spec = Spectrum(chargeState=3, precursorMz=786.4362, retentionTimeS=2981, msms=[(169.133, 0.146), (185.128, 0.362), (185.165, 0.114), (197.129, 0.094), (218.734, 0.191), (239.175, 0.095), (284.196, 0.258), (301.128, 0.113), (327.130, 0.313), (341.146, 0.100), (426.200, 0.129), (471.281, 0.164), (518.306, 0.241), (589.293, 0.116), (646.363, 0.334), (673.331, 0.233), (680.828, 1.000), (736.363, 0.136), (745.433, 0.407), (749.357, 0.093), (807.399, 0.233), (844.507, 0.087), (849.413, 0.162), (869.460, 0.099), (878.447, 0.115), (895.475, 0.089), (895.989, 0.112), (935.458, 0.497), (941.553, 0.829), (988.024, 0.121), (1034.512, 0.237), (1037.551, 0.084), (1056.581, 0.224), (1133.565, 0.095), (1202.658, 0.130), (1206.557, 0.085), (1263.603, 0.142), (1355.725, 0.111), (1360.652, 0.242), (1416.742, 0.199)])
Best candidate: LAVVANPSHLEAVDPVVQGK[Carbamidomethyl]TR
Conf.: 70%
Precursor neutral mass: 2356.287 Da
Annotation: 169.133 is int. PV-CO | 185.128 is b2 | 197.129 is int. PV | 284.196 is b3 | 471.281 is y8(2+) | 518.306 is y4 | 646.363 is y5 | 745.433 is y6 | 844.507 is y7 | 895.475 is y16(2+) | 941.553 is y8 | 988.024 is y18(2+) | 1037.551 is y19(2+) | 1056.581 is y9 | 1202.658 is b12 | 1355.725 is y12 | 1416.742 is b14

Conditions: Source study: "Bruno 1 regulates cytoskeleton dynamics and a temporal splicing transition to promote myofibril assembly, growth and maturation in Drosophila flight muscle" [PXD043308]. The origin of the sample is Drosophila melanogaster. Sample conditions: material: flight muscle. The proteins underwent trypsin digestion. The instrument in this experiment was Q Exactive HF; ions were fragmented by HCD.